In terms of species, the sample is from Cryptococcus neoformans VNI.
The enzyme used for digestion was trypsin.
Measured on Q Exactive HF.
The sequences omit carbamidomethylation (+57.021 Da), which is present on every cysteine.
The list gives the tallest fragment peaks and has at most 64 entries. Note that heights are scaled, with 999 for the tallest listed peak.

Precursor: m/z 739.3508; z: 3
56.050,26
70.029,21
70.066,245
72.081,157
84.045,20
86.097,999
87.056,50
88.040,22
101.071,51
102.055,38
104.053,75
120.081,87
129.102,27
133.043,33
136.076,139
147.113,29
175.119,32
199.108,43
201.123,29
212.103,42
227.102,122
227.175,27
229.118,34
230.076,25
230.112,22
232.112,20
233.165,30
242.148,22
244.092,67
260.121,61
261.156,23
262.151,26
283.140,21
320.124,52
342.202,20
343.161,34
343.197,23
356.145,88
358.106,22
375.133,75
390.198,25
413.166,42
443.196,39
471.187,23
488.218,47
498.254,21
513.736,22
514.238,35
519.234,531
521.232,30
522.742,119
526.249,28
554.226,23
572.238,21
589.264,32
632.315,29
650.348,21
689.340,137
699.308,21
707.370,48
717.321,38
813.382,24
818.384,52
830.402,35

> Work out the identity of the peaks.
immonium L/I 86.097, y4 519.234, immonium P 70.066, y6 689.340, PE internal 227.102, y9^2+ 522.742, PEE internal 356.145, immonium M 104.053, b3 375.133, b2 244.092, y4^2+ 260.121, y7 818.384, a1 101.071, immonium N 87.056, b4 488.218, PE-CO internal 199.108, NP internal 212.103, PEEG internal 413.166, b6 717.321, immonium E 102.055, b7 830.402, LDN internal 343.161, LD internal 229.118, immonium C(cam) 133.043, b5 589.264, y1 175.119, LD-CO internal 201.123, y5 632.315, PEEGL internal 526.249, IL internal 227.175, y2 262.151, DN internal 230.076, b7-NH3 813.382, b4-NH3 471.187, LTQ internal 343.197, y9-H2O^2+ 513.736, b3-NH3 358.106, immonium D 88.040, QI internal 242.148, TQ internal 230.112, b5-NH3 572.238, b6-H2O 699.308, immonium E-H2O 84.045, ILD internal 342.202

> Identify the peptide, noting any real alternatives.
1. QDMLTQILDNPEEGLPCSR, confident, 99%

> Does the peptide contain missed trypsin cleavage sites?
None were missed.